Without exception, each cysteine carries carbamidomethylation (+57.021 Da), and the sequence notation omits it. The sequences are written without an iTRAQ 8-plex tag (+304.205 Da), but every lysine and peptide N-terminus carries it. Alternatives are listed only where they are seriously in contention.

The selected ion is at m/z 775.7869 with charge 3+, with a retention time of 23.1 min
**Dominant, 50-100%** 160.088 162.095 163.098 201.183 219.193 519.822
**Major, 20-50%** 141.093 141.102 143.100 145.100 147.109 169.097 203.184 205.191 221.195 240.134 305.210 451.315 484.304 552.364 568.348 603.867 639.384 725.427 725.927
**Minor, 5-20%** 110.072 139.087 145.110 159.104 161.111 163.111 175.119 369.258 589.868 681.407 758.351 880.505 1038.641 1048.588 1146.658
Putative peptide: KTEAPAAPAAQETK
Match confidence: 99%
Other candidates: none found
Modifications: only the fixed ones
Chemical formula: C81[13C]21H173N26[15N]3O31
Monoisotopic mass: 2324.3468 Da
Mass error: -3.4 ppm
Bond coverage: 10 of 13
Species: Homo sapiens
Neutral mass: 2324.339 Da
Residues the ladder does not order: T2-E3, P8-A9, A10-Q11
Peaks accounted for:
240.134 int. APA
305.210 cleaved tag
369.258 b1^2+
451.315 y1
484.304 b3^2+
519.822 b4^2+
552.364 y2
568.348 b5^2+
603.867 b6^2+
639.384 b7^2+
681.407 y3
880.505 y5
1038.641 b4
1048.588 y7

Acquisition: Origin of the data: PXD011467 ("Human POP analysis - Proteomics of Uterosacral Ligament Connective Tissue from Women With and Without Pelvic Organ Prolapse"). The origin of the sample is Homo sapiens. Experimental condition: material: uterosacral ligament connective tissue. The proteins were cleaved with trypsin. MS used: Q Exactive.